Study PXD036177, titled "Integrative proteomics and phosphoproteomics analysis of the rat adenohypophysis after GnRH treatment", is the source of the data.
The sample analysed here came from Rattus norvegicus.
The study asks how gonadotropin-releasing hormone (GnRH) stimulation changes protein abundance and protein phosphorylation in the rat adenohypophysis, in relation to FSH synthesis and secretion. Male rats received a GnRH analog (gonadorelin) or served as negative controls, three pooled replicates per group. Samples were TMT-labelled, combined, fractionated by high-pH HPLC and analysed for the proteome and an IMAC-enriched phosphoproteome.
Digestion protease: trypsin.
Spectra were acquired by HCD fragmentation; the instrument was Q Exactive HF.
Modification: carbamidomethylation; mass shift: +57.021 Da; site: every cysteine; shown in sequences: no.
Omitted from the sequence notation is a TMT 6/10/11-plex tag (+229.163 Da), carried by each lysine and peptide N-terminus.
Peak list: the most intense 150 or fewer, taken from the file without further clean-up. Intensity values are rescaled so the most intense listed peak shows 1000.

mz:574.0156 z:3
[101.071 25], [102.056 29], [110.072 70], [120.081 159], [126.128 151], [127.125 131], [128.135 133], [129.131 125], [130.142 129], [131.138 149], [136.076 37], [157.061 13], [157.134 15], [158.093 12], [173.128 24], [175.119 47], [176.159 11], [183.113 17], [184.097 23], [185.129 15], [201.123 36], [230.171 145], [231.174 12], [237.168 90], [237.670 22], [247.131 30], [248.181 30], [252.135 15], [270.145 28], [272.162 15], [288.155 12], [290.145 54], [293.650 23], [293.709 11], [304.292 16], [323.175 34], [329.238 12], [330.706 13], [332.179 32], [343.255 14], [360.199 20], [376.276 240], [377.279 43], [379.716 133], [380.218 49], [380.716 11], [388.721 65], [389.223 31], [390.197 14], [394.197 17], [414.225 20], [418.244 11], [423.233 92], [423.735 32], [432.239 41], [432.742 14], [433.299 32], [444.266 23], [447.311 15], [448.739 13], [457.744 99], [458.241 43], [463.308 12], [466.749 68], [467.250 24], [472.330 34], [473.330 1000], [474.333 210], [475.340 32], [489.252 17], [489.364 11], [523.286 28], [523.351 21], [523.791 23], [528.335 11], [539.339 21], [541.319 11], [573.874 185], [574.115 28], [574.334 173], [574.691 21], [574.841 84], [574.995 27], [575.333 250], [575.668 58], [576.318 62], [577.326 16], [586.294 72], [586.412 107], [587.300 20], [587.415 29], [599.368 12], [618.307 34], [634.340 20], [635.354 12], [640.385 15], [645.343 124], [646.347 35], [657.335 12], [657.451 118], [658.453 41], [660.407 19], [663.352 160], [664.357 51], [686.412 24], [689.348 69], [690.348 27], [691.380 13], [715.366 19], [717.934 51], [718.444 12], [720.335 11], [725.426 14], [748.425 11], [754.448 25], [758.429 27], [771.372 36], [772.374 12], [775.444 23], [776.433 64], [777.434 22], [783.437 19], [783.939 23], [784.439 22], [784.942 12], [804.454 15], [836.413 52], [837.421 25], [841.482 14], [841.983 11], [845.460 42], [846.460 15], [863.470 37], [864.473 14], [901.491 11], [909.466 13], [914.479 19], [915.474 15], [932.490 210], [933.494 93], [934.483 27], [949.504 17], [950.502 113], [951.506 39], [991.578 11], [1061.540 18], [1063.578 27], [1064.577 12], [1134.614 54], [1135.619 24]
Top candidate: TSSASLSSLALPK
ID confidence: 99%
Could also be: none
Modifications: only the fixed ones | Theoretical neutral mass: 1719.0184 Da | Mass error: +3.8 ppm | Bonds covered: 10 of 12 | Stretches of unproven order: T1-S2, S3-A4
What each peak is: 126.128 reporter ion, 127.125 reporter ion, 128.135 reporter ion, 129.131 reporter ion, 130.142 reporter ion, 131.138 reporter ion, 157.134 int LA-CO, 173.128 int SL-CO, 183.113 int SL-H2O, 185.129 int LA, 201.123 int SL, 230.171 intact tag, 231.174 intact tag+i, 237.168 y2^2, 237.670 y2^2+i, 270.145 int SLS-H2O, 272.162 int ASL, 288.155 int SLS, 293.709 y3^2, 376.276 y1, 377.279 y1+i, 418.244 b2, 473.330 y2, 474.333 y2+i, 475.340 y2+2i, 576.318 b4, 577.326 b4+i, 586.412 y3, 587.415 y3+i, 599.368 y10-H2O^2, 635.354 a5, 645.343 b5-H2O, 646.347 b5-H2O+i, 657.451 y4, 658.453 y4+i, 663.352 b5, 664.357 b5+i, 686.412 y12-H2O^2, 758.429 b6-H2O, 776.433 b6, 777.434 b6+i, 845.460 b7-H2O, 846.460 b7-H2O+i, 863.470 b7, 864.473 b7+i, 932.490 b8-H2O, 933.494 b8-H2O+i, 950.502 b8, 951.506 b8+i, 1063.578 b9, 1064.577 b9+i, 1134.614 b10, 1135.619 b10+i